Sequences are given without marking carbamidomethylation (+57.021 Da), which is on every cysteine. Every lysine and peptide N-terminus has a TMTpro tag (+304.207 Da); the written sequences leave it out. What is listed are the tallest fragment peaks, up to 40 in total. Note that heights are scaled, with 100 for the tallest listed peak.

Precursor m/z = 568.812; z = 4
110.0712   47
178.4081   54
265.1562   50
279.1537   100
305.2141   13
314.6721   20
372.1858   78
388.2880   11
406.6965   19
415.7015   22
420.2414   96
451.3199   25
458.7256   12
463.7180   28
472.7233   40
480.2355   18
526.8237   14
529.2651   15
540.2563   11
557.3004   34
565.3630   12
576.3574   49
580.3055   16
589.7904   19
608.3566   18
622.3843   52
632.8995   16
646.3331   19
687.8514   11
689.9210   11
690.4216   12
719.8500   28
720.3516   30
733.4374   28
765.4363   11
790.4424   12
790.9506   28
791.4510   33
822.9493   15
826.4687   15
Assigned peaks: none made
Assignment: none found

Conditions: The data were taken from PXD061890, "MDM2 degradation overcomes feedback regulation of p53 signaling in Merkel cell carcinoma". Taxon: Homo sapiens. The study tests whether degrading MDM2 (KTX-049, KT-253) activates p53 more potently than inhibiting it (DS-3032) in Merkel cell carcinoma. In this dataset, virus-positive MCC cell lines MKL-1 and WaGa were treated in triplicate with DMSO, KTX-049 or DS-3032 for 1 or 24 h. Their proteomes were profiled by TMT multiplexing, with each run being one fraction of a cell-line plex. The digest was prepared with trypsin. The instrument in this experiment was Orbitrap Fusion Lumos; ions were fragmented by HCD.